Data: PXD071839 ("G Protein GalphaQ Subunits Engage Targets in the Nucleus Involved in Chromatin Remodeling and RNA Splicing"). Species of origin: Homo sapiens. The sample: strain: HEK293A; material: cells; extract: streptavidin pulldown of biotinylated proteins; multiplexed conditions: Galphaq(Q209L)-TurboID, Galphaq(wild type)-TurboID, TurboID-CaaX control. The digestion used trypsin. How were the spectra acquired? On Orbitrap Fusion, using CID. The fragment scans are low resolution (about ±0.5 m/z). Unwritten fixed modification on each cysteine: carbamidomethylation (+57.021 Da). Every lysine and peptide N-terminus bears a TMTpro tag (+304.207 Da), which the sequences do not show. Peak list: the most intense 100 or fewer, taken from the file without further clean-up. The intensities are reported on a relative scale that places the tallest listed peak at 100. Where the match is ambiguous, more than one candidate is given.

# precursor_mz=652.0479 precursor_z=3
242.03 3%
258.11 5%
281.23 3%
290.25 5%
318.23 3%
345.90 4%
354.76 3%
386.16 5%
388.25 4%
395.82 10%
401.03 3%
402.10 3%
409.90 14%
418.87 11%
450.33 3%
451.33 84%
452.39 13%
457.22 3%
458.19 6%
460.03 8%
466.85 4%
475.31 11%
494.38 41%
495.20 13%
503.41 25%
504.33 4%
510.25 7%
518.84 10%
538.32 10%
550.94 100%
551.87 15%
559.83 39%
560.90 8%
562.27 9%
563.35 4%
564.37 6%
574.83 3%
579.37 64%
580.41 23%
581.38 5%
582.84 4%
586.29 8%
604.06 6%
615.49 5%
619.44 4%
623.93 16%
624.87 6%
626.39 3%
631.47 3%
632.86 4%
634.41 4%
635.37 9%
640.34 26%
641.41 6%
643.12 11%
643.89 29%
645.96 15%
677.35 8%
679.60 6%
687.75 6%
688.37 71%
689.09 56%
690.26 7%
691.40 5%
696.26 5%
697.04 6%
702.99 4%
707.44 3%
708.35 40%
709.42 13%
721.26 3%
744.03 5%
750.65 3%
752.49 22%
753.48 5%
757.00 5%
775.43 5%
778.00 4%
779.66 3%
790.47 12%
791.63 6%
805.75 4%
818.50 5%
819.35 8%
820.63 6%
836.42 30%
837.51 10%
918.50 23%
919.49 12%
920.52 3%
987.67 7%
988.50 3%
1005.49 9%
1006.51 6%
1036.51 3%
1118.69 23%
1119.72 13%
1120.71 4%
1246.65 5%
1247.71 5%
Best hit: MQLLQSLQEQK
Confidence in the match: secure
Modifications: only the fixed ones; Theoretical neutral mass: 1953.1214 Da; Intensity explained: 64%; Backbone bonds with an ion: 9 of 10; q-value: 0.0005; Neutral mass: 1953.122 Da; Residues whose order the peaks leave open: M1-Q2
Fragment assignments: 550.94 is b7-H2O²⁺, 451.33 is y1, 688.37 is b9²⁺, 579.37 is y2, 494.38 is b6-H2O²⁺, 708.35 is y3, 559.83 is b7²⁺, 836.42 is y4, 503.41 is b6²⁺, 918.50 is b5, 580.41 is y2+i, 1118.69 is b7, 752.49 is b10²⁺, 623.93 is b8²⁺, 709.42 is y3+i, 452.39 is y1+i, 1119.72 is b7+i, 919.49 is b5+i, 790.47 is b4, 418.87 is y4²⁺, 475.31 is y5²⁺, 395.82 is b4²⁺, 837.51 is y4+i, 518.84 is y6²⁺, 1005.49 is b6, 562.27 is y2-NH3, 819.35 is y4-NH3, 460.03 is b5²⁺, 677.35 is b3, 791.63 is b4+i, 1006.51 is b6+i, 564.37 is b2, 1246.65 is b8, 563.35 is y2-NH3+i, 582.84 is y7²⁺, 1036.51 is y6